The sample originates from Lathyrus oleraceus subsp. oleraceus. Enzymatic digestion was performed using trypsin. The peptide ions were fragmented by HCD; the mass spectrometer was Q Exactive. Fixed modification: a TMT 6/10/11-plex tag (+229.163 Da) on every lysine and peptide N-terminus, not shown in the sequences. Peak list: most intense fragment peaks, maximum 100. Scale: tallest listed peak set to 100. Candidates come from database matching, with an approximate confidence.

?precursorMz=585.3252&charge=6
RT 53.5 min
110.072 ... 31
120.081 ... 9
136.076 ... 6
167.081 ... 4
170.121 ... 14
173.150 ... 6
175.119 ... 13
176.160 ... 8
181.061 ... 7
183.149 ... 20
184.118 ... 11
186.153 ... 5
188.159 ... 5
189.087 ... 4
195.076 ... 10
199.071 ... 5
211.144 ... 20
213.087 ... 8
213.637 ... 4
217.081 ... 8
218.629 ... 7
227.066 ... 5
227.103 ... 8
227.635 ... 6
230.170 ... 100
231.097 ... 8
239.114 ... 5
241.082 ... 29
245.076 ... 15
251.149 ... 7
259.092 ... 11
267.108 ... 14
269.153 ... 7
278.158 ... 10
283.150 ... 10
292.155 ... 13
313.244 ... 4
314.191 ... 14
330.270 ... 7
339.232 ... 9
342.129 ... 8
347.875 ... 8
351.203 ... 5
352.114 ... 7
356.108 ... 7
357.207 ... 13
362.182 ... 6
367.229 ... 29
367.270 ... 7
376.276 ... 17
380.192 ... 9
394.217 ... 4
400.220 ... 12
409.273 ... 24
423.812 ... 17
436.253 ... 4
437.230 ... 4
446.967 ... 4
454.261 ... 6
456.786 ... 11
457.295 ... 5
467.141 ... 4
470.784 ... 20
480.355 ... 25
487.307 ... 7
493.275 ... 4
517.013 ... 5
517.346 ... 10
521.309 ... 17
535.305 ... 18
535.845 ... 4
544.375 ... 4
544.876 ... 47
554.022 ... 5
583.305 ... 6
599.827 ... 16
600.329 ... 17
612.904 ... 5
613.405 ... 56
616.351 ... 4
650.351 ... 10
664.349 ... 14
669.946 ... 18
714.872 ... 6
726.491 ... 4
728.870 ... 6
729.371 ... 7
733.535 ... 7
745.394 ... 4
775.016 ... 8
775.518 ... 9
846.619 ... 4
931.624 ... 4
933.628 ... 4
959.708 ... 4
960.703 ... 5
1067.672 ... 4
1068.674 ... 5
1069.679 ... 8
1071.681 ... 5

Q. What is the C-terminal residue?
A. Lysine [K].

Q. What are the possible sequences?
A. HSEKEEEEEEDEPLIHEIIKK
How sure: 99%
Alternative assignments: none

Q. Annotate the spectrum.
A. y1 at 376.276, y2 at 733.535, y2(2+) at 367.270, y3 at 846.619, y3(2+) at 423.812, y4 at 959.708, y4(2+) at 480.355, y5(2+) at 544.876, y6(2+) at 613.405, y6(3+) at 409.273, y7(2+) at 669.946, y7(3+) at 446.967, y8(2+) at 726.491, y9(2+) at 775.016, y9(3+) at 517.013, b1 at 367.229, b1(2+) at 184.118, b2 at 454.261, b2(2+) at 227.635, b3 at 583.305, b3(2+) at 292.155, b4(2+) at 470.784, b4(3+) at 314.191, b5(2+) at 535.305, b5(3+) at 357.207, b6(2+) at 599.827, b6(3+) at 400.220, b7(2+) at 664.349, b8(2+) at 728.870, b2-H2O at 436.253, b2-H2O(2+) at 218.629, b3-H2O(2+) at 283.150, a1 at 339.232, internal PL-CO at 183.149, internal SE-CO at 189.087, internal SE-H2O at 199.071, internal PL at 211.144, internal SE at 217.081, internal ED-H2O at 227.066, internal EP at 227.103, internal EE-CO at 231.097, internal HE-CO at 239.114, internal EE-H2O at 241.082, internal ED at 245.076, internal IH at 251.149, internal EE at 259.092, internal HE at 267.108, internal DEP at 342.129, internal IHE-H2O at 362.182, internal IHE at 380.192, internal EK at 487.307, internal LIHE at 493.275, internal EKE at 616.351, internal EKEE at 745.394, immonium H at 110.072, cleaved tag at 230.170, b6(2+) isotope at 600.329, b8(2+) isotope at 729.371, y9(2+) isotope at 775.518, y4 isotope at 960.703

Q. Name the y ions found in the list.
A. y1, y2, y3, y4, y5, y6, y7, y8 and y9.

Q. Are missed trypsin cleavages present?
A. The number of missed sites is 2: after K4 and K20.

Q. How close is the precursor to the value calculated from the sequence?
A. Calculation gives m/z 585.3233, hence an error of +3.2 ppm.

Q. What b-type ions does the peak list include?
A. b1, b2, b3, b4, b5, b6, b7 and b8.